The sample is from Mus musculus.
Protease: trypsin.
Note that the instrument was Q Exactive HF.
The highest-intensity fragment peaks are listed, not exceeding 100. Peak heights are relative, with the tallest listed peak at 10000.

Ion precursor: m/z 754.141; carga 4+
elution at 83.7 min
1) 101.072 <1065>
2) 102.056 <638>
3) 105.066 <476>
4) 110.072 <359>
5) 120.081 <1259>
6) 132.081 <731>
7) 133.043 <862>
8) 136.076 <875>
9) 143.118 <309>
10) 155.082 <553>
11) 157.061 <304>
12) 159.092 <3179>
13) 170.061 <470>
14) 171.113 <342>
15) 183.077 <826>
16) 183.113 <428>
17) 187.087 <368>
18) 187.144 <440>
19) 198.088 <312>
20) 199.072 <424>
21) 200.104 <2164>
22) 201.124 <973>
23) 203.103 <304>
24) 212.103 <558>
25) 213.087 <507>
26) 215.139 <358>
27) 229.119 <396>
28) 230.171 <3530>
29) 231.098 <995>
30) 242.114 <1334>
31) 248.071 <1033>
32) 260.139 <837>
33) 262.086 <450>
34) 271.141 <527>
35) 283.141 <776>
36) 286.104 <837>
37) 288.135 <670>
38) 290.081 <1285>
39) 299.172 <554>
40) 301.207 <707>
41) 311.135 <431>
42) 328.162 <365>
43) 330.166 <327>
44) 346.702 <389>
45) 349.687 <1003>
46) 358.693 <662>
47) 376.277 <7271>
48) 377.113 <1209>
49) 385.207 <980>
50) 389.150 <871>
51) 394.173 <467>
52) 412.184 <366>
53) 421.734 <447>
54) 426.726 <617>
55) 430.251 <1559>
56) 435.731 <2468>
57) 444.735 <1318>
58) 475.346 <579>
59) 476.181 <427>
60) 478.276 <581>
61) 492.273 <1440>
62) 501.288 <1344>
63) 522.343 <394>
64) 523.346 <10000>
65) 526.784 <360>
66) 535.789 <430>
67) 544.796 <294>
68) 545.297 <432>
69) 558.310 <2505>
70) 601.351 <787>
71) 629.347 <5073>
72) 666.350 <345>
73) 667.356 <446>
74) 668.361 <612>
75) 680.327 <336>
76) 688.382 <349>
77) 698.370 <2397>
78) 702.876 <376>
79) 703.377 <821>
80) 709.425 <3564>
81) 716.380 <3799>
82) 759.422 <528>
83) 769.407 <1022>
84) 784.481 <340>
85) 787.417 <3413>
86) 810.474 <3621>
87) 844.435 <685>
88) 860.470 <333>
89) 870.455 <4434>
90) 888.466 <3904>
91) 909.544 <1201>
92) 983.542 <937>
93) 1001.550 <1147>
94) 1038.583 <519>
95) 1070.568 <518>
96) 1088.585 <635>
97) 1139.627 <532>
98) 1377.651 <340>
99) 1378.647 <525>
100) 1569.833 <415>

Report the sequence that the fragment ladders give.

Taking the precursor at m/z 754.141 with its charge of 4+, we get a neutral mass of 3012.535 Da.

Starting from water plus a proton (19.018), the y series reads from the C-terminus:
y1 376.277: +357.259 = K(+229.16)
y2 523.346: +147.069 = F
y3 709.425: +186.079 = W
y4 810.474: +101.049 = T
y5 909.544: +99.070 = V
y6 1038.583: +129.039 = E
y7 1139.627: +101.044 = T
Step from the last y ion to MH+: 1873.92 = an unassigned stretch

b ions: N-terminus first, starting mass one proton (1.007):
b1 301.207: +300.200 = A with the terminal +229.16
b2 430.251: +129.044 = E
b3 501.288: +71.037 = A
b4 558.310: +57.022 = G
b5 629.347: +71.037 = A
b6 716.380: +87.033 = S
b7 787.417: +71.037 = A
b8 888.466: +101.049 = T
b9 1001.550: +113.084 = L/I
b10 1088.585: +87.035 = S
b12 1377.651: +289.066 = a gap, perhaps C(+57.02) + E

Across the two ladders, b 1377.651 to the complement of y 1139.627: 497.27 = an unassigned stretch

Reading, N- to C-terminus: [TMT6plex]-AEAGASATLS<gap 289.066><gap 497.27>TEVTWFK[TMT6plex] (unresolved stretches are given as masses). Each L may be isoleucine.

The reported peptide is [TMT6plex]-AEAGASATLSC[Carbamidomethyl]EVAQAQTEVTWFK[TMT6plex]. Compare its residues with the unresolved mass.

C[Carbamidomethyl]E weighs 289.073, for the gap of 289.066.
VAQAQ weighs 497.260, for the gap of 497.27.
Total: 3012.527 Da calculated, 3012.535 Da from the precursor.

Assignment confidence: 0.99
Fragment assignments: 101.072 immonium Q, 102.056 immonium E, 120.081 immonium F, 133.043 immonium C(cam), 143.118 internal VA-CO, 159.092 immonium W, 171.113 internal VA, 183.113 internal LS-H2O, 187.144 internal TL-CO, 200.104 internal AQ, 201.124 internal LS, 203.103 internal TE-CO, 213.087 internal TE-H2O, 215.139 internal TL, 229.119 internal EV, 230.171 tag ion, 231.098 internal TE, 248.071 internal SC[Carbamidomethyl], 260.139 internal TW-CO, 262.086 internal C[Carbamidomethyl]E-CO, 271.141 internal AQA, 288.135 internal TW, 290.081 internal C[Carbamidomethyl]E, 299.172 internal VAQ, 301.207 b1, 328.162 internal QAQ, 330.166 internal TEV, 346.702 y3-NH3 2+, 376.277 y1, 377.113 internal SC[Carbamidomethyl]E, 389.150 internal C[Carbamidomethyl]EV, 430.251 b2, 476.181 internal SC[Carbamidomethyl]EV, 501.288 b3, 523.346 y2, 558.310 b4, 601.351 a5, 629.347 b5, 688.382 a6, 698.370 b6-H2O, 709.425 y3, 716.380 b6, 759.422 a7, 787.417 b7, 810.474 y4, 860.470 a8, 870.455 b8-H2O, 888.466 b8, 909.544 y5, 983.542 b9-H2O, 1001.550 b9, 1038.583 y6, 1070.568 b10-H2O, 1088.585 b10, 1139.627 y7, 1377.651 b12, 1378.647 b12 isotope